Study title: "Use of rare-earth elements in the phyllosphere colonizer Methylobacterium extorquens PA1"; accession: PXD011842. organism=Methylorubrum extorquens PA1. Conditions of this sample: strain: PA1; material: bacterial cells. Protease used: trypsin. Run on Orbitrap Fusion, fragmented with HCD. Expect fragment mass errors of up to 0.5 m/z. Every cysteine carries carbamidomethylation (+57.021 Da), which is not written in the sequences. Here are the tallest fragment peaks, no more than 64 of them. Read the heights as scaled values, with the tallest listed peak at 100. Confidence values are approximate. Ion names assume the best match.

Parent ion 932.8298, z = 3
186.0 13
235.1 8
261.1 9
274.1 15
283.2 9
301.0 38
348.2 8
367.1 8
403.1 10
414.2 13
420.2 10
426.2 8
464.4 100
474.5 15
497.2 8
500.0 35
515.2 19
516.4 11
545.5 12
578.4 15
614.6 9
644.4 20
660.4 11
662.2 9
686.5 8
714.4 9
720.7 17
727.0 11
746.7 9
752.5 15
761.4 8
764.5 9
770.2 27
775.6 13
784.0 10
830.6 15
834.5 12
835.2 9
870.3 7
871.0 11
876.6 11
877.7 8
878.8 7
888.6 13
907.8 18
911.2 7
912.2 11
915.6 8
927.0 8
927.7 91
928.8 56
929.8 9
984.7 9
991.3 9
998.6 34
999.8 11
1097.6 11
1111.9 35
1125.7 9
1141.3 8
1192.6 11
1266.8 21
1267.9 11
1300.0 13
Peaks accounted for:
mz,ion
274.1,y2
283.2,b3-H2O
301.0,b3
414.2,b4
464.4,y9++
474.5,y4
497.2,b5-H2O
500.0,y10++
515.2,b5
545.5,y5
644.4,b6-H2O
660.4,y6
662.2,b6 or b13++
770.2,b15++
775.6,b7
830.6,y8
834.5,b16-H2O++
888.6,b8
927.7,y9
928.8,y9 M+1
998.6,y10
1111.9,y11
1125.7,a11
1266.8,b12
1267.9,b12 M+1
Top candidate: DGQLTFILAHGIGQSFIAPGIDAAEVR 0.99
Chemical formula: C126H198N34O38 | Explained intensity: 62% | Bond coverage: 15 of 26 | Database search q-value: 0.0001 | Precursor neutral mass: 2795.468 Da | Order not shown by the fragments: D1-Q3, F6-I7, A9-I12, G13-S15, G20-I21, A24-E25, V26-R27